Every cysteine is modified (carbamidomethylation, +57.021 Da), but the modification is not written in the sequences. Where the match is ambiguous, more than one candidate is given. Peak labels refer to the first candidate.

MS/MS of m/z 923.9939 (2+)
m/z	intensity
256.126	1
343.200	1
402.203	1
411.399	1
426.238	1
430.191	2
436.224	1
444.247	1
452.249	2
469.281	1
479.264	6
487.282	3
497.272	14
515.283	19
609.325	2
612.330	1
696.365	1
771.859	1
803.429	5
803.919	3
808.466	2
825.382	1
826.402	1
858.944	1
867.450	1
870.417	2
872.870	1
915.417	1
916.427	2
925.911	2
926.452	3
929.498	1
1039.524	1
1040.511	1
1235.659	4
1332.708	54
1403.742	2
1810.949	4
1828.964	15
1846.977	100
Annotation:
mz,ion
609.325,y(5)
696.365,y(6)
1039.524,y(8)
1235.659,y(10)
1332.708,y(11)
1403.742,y(12)
803.429,y(14)++
867.450,y(15)++
343.200,b(3)
444.247,b(4)
515.283,b(5)
612.330,b(6)
808.466,b(8)
858.944,y(15)-NH3++
426.238,b(4)-H2O
497.272,b(5)-H2O
1846.977,precursor
Top candidate: IQTTAPPVK[+86.0368]ESSFVEK
Probability correct: 0.85
Next best: nothing close
Modifications: hydroxyisobutyrylation on K9; Calculated mass: 1845.9724 Da; Explained intensity: 78%; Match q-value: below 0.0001; From protein: NADPH--cytochrome P450 reductase (Por, P37040); Location: 57-72; Species: Mus musculus; Observed mass: 1845.973 Da

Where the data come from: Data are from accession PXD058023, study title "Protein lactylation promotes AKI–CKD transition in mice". Taxon: Mus musculus. Recorded for this sample: material: kidney. The protein sample was treated with trypsin for digestion. Analysis was carried out on timsTOF Pro. Fragment peaks have been charge-reduced to 1+ wherever their charge could be determined.